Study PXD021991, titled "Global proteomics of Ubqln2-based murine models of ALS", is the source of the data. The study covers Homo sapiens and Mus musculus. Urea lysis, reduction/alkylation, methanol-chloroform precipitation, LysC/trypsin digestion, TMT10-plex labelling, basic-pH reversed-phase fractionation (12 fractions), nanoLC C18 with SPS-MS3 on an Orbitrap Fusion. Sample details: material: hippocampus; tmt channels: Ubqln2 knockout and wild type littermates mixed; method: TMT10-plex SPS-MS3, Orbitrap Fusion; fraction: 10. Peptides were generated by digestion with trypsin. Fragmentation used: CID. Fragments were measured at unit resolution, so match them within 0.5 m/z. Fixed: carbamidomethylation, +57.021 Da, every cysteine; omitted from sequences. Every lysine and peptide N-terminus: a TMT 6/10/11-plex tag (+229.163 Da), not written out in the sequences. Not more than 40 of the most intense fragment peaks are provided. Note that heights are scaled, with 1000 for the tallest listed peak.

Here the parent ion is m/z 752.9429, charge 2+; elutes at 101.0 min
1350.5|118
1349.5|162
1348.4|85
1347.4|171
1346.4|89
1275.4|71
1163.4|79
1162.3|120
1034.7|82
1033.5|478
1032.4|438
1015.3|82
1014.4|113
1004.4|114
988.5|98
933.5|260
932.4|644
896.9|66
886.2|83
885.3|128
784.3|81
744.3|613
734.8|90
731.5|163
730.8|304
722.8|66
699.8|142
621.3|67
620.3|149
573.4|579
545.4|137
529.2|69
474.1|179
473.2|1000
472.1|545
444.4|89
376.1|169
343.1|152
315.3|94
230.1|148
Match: LETPNTFPK
Confidence: almost certain, 99%
Chemical formula: C64[13C]8H115N13[15N]2O19
Calculated mass: 1503.8703 Da
Precursor mass error: +0.6 ppm
Share of listed intensity explained: 63%
Backbone bonds with an ion: 7 of 8
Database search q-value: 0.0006
Protein match: Nucleolar and coiled-body phosphoprotein 1 (Nolc1, E9Q5C9)
Organism: Mus musculus
Fragment assignments: b1 (343.1) | y1 (376.1) | b2 (472.1) | y2 (473.2) | y2 M+1 (474.1) | b3 (573.4) | y3 (620.3) | y3 M+1 (621.3) | b5 (784.3) | b6 (885.3) | b6 M+1 (886.2) | y6 (932.4) | y6 M+1 (933.5) | a7 (1004.4) | b7-H2O (1014.4) | b7 (1032.4) | y7 (1033.5) | y7 M+1 (1034.7)